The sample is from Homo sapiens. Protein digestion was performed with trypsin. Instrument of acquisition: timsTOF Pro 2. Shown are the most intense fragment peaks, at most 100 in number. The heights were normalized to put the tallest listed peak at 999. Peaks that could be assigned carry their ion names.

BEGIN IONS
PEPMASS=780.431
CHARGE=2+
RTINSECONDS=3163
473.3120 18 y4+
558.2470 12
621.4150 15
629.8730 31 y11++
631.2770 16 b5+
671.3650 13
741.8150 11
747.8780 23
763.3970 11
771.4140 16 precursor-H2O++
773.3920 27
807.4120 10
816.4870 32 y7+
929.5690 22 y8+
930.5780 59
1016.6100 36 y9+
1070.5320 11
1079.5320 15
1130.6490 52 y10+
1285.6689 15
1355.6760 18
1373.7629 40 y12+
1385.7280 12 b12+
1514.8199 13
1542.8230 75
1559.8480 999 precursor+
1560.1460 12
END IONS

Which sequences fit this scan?
WDKNSLTLEAVKR [0.99]